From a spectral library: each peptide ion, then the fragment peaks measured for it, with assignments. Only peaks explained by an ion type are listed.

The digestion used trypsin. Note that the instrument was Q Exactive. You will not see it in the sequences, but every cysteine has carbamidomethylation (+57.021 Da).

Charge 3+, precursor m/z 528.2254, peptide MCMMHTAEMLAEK
102.056 : 16% immonium E; 104.054 : 100% immonium M; 110.072 : 54% immonium H;
129.103 : 47% y1-H2O+; 130.068 : 2% y2-NH3++; 130.087 : 37% y1-NH3+;
133.044 : 8% immonium C(cam); 145.098 : 3% TA-CO internal; 147.113 : 35% y1+;
173.093 : 8% TA internal; 185.128 : 2% LA internal; 201.087 : 7% AE internal;
217.137 : 5% ML-CO internal; 233.096 : 2% EM-CO internal; 239.115 : 7% HT internal;
241.114 : 4% MH-CO internal; 245.131 : 3% ML internal; 258.145 : 21% y2-H2O+;
261.092 : 2% EM internal; 264.084 : 12% a2+; 269.107 : 10% MH internal;
276.156 : 9% y2+; 284.124 : 1% TAE-H2O internal; 292.079 : 19% b2+;
302.135 : 6% TAE internal; 310.151 : 1% HTA internal; 332.128 : 2% AEM internal;
347.194 : 15% y3+; 370.154 : 2% MHT internal; 400.147 : 6% MMH internal;
423.120 : 9% b3+; 433.176 : 3% TAEM internal; 439.193 : 2% HTAE internal;
445.211 : 2% AEML internal; 460.279 : 8% y4+; 515.254 : 3% y9++;
560.181 : 4% CMMH internal; 591.318 : 7% y5+; 720.357 : 2% y6+;
791.399 : 5% y7+; 892.445 : 11% y8+; 974.335 : 2% b8-H2O+;
992.349 : 11% b8+; 1011.496 : 12% y9-H2O+; 1029.507 : 5% y9+
Assignment confidence: near certain